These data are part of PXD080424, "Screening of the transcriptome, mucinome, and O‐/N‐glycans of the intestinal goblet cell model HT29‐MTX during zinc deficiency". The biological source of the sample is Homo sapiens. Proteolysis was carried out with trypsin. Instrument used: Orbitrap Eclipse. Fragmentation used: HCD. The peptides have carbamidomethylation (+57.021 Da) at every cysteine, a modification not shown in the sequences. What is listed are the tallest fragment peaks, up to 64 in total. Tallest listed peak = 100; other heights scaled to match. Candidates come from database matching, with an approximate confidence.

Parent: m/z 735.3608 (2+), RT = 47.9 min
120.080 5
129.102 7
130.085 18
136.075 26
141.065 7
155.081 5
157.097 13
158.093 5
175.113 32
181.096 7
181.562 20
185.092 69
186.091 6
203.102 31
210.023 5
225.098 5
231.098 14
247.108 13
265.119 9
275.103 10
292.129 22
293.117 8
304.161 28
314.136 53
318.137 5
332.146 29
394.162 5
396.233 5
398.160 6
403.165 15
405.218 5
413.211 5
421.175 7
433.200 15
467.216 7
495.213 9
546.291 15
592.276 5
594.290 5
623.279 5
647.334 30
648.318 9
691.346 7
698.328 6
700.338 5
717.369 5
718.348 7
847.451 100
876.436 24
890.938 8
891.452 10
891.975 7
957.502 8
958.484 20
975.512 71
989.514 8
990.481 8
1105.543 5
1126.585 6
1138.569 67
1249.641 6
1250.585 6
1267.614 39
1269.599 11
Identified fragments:
136.075 immonium Y
158.093 y1-17
185.092 b2-18
203.102 b2
231.098 internal TE
292.129 internal YQ
304.161 y2
314.136 b3-18
332.146 b3
394.162 internal TEY
433.200 y3
467.216 a4
495.213 b4
546.291 y4
647.334 y5
718.348 b6-18
847.451 y7
957.502 y8-18
958.484 y8-17
975.512 y8
1138.569 y9
1250.585 y10-17
1267.614 y10
Candidate sequences:
#1 TTEYQLSTLEER (0.99)
Modified residues: none | Error: +1.7 ppm | Cleavages seen: 8 of 11 | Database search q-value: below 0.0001 | Measured neutral mass: 1468.707 Da